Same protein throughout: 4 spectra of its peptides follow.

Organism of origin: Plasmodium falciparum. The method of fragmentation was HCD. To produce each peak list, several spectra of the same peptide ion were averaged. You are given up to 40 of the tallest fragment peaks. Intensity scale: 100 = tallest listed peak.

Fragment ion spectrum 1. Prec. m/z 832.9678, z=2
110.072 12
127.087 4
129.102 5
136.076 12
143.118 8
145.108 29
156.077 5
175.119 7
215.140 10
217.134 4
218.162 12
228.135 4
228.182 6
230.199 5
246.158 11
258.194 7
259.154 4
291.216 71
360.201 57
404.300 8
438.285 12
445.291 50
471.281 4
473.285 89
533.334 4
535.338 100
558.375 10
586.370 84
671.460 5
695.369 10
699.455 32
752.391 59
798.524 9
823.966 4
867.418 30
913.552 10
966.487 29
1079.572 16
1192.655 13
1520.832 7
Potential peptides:
1. [+144.1021]-TGGILIVDGC[+57.0215]PFK[+144.1021]: 0.99
Marked peaks:
intact tag: 145.108
a1: 218.162
internal GGI: 228.135
b1: 246.158
y1: 291.216
b3: 360.201
y2: 438.285
a4: 445.291
b4: 473.285
y3: 535.338
a5: 558.375
b5: 586.370
a6: 671.460
y4: 695.369
b6: 699.455
y5: 752.391
b7: 798.524
p-H2O^2: 823.966
y6: 867.418
b8: 913.552
y7: 966.487
y8: 1079.572
y9: 1192.655

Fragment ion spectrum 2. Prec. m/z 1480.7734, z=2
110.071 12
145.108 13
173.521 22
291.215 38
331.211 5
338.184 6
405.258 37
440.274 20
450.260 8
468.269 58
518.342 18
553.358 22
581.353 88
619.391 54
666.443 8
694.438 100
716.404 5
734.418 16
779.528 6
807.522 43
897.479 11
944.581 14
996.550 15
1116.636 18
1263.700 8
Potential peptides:
1. [+144.1021]-VSHLLIHGDFPAVGDFDVYDTLNK[+144.1021]: 0.99
Marked peaks:
Imm-H: 110.071
intact tag: 145.108
y1: 291.215
b2: 331.211
internal SHL: 338.184
y2: 405.258
a3: 440.274
b3-H2O: 450.260
b3: 468.269
y3: 518.342
a4: 553.358
b4: 581.353
y4: 619.391
a5: 666.443
b5: 694.438
b12^2: 716.404
y5: 734.418
a6: 779.528
b6: 807.522
y6: 897.479
b7: 944.581
y7: 996.550
b9: 1116.636
b10: 1263.700

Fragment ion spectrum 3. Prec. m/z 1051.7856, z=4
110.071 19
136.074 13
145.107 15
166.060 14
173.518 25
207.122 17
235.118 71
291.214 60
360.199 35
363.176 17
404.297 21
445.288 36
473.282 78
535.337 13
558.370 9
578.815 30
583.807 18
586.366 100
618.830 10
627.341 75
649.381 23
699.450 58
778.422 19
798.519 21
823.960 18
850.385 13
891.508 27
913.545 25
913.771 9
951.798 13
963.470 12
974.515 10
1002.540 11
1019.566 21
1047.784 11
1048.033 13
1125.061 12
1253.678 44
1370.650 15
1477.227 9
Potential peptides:
1. [+144.1021]-TGGILIVDGC[+57.0215]PFK[+144.1021]WDEGDFDNNLVPHQLENMIK[+144.1021]: 0.99
Marked peaks:
Imm-H: 110.071
intact tag: 145.107
internal PH-CO: 207.122
internal PH: 235.118
y1: 291.214
b3: 360.199
internal PHQ: 363.176
y2: 404.297
a4: 445.288
b4: 473.282
y3: 535.337
a5: 558.370
y8^2: 578.815
b5: 586.366
y9-NH3^2: 618.830
y9^2: 627.341
y4: 649.381
b6: 699.450
y5: 778.422
b7: 798.519
b13^2: 823.960
y6: 891.508
b8: 913.545
b15^2: 974.515
y7-NH3: 1002.540
y7: 1019.566
b18^2: 1125.061
y9: 1253.678

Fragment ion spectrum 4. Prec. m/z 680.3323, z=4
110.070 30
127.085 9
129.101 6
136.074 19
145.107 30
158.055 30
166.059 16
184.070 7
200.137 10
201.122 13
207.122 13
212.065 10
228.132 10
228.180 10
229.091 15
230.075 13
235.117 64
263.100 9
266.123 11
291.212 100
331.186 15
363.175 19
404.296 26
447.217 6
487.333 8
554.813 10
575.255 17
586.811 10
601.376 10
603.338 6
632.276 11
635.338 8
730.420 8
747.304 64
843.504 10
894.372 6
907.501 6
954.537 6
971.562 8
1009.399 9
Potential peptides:
1. [+144.1021]-WDEGDFDNNLVPHQLENM[+15.9949]IK[+144.1021]: 0.99
Marked peaks:
Imm-H: 110.070
intact tag: 145.107
internal NL-CO: 200.137
internal PH-CO: 207.122
internal NL: 228.132
internal NN: 229.091
internal DN: 230.075
internal PH: 235.117
internal DF: 263.100
internal HQ: 266.123
y1: 291.212
b1: 331.186
internal PHQ: 363.175
y2: 404.296
y3-CH4SO: 487.333
y8-CH4SO^2: 554.813
b3: 575.255
y8^2: 586.811
y4-CH4SO: 601.376
y9-CH4SO^2: 603.338
b4: 632.276
y9^2: 635.338
y5-CH4SO: 730.420
b5: 747.304
y6-CH4SO: 843.504
b6: 894.372
y6: 907.501
y7-CH4SO: 971.562
b7: 1009.399

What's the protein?
Purine nucleoside phosphorylase (PNP, Q8I3X4).

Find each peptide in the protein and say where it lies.
VSHLLIHGDFPAVGDFDVYDTLNK (117-140), TGGILIVDGCPFK (199-211), TGGILIVDGCPFKWDEGDFDNNLVPHQLENMIK (199-231), WDEGDFDNNLVPHQLENMIK (212-231).

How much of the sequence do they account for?
57 of the 245 residues, or 23%.